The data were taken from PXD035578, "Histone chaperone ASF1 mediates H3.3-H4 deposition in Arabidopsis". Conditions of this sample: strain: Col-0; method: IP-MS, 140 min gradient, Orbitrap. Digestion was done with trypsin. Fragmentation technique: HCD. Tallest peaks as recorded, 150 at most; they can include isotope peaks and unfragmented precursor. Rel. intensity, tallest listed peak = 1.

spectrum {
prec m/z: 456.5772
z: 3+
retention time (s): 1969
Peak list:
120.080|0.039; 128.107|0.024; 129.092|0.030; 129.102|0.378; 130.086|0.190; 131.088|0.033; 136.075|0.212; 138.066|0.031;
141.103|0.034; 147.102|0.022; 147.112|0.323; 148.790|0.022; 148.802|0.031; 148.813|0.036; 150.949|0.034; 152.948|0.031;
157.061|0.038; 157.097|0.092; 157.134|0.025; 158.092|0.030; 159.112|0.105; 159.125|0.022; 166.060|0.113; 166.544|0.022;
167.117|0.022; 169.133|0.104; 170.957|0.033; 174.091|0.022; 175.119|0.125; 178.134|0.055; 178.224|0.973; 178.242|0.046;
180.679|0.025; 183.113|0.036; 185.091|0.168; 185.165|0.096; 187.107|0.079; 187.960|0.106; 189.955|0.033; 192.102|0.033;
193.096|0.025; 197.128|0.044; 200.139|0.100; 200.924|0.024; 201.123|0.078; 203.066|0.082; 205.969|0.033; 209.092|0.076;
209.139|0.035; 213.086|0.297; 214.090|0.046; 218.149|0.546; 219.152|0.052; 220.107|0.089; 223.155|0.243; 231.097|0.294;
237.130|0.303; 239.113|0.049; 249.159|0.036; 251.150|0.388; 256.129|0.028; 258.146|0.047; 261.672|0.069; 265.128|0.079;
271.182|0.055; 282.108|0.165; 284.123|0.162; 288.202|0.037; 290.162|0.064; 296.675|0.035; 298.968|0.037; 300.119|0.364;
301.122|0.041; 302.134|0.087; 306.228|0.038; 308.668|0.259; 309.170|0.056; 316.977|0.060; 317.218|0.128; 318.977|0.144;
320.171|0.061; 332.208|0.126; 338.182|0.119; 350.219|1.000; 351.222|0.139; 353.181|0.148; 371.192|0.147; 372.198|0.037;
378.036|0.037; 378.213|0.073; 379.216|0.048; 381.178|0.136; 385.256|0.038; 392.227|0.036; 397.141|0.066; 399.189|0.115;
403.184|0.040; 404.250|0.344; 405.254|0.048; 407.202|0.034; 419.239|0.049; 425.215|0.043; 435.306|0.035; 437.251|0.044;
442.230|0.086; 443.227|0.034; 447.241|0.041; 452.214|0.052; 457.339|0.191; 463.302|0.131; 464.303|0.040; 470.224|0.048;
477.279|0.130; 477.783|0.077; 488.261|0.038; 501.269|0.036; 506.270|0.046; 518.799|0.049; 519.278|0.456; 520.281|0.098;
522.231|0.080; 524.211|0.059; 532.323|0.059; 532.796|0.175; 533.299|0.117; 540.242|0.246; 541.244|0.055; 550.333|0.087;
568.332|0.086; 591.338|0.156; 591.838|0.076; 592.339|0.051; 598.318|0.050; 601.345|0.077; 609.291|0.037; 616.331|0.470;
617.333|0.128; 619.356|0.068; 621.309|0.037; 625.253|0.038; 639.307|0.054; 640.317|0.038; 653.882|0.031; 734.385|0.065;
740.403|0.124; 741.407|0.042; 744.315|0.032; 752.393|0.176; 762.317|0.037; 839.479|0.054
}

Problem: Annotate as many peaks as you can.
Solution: 129.102 is y1-H2O, 130.086 is y1-NH3, 131.088 is y1-NH3 M+1, 147.112 is y1, 159.112 is y3(2+), 185.165 is a2, 200.139 is y2-H2O, 201.123 is y2-NH3, 218.149 is y2, 219.152 is y2 M+1, 258.146 is internal SVA, 282.108 is internal SDP-H2O, 284.123 is internal DSV-H2O, 300.119 is internal SDP, 301.122 is internal SDP M+1, 302.134 is internal DSV, 308.668 is y6(2+), 309.170 is y6(2+) M+1, 317.218 is y3, 320.171 is internal HLS-H2O, 332.208 is b3-H2O, 338.182 is internal HLS, 350.219 is b3, 351.222 is b3 M+1, 399.189 is internal PDSV, 403.184 is internal LSSD, 404.250 is y4, 405.254 is y4 M+1, 425.215 is internal HLSS, 435.306 is a4, 437.251 is internal VHLS, 463.302 is b4, 464.303 is b4 M+1, 470.224 is internal PDSVA, 501.269 is y5-H2O, 519.278 is y5, 520.281 is y5 M+1, 532.323 is b5-H2O, 550.333 is b5, 598.318 is y6-H2O, 616.331 is y6, 617.333 is y6 M+1, 619.356 is b6-H2O, 734.385 is b7-H2O, 752.393 is b7

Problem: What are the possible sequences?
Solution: IVHLSSDPDSVAK
ID confidence: 98%

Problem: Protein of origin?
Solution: rRNA biogenesis protein RRP5 (RRP5, F4J8K6), residues 285 to 297 (not unique: other genes encoding it, 4).